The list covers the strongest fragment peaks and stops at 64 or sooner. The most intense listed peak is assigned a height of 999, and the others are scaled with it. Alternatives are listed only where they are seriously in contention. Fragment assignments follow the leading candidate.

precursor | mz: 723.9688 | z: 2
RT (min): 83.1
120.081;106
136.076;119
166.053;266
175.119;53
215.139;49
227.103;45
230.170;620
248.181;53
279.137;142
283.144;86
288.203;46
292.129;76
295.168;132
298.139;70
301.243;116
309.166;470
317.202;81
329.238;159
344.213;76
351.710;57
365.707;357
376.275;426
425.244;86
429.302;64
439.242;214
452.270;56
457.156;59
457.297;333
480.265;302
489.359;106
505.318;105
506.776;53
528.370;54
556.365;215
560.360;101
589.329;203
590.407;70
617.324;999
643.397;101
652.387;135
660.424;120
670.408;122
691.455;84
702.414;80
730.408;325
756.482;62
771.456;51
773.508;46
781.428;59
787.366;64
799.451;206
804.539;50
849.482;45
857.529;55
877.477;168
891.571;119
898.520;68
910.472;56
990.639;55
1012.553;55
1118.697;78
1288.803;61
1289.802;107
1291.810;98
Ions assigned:
y1 +K[TMT6plex]	376.275
y2 +L	489.359
y3 +T	590.407
y4 +T	691.455
y5 +L	804.539
y6 +S	891.571
y7 +V	990.639
y8 +Q	1118.697
b1 +[TMT6plex]-V	329.238
b2 +Q	457.297
b3 +V	556.365
b4 +S	643.397
b5 +L	756.482
b6 +T	857.529
a1	301.243
a2	429.302
a3	528.370
tag ion	230.170
Rank 1: [TMT6plex]-VQVSLTTLK[TMT6plex] - 99%
Modified residues: a TMT 6/10/11-plex tag on the N-terminus and a TMT 6/10/11-plex tag on K9 | Formula: C60[13C]8H121N13[15N]2O18 | Theoretical neutral mass: 1445.9223 Da | Precursor error: +0.5 ppm | Share of listed intensity explained: 30% | Cleavages seen: 8 of 8 | Protein's organism: Drosophila melanogaster | Precursor neutral mass: 1445.923 Da | Order not fixed by the main ion series: none

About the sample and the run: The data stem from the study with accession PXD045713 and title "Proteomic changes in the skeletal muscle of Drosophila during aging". Sample from Drosophila melanogaster. Sample conditions: run type: fraction series; strain: w1118; material: thorax (skeletal muscle), male; mixed conditions: age 1 week and 8 weeks; fraction: 9. Cleavage enzyme: trypsin. Fragmentation: HCD; instrument: Orbitrap Fusion.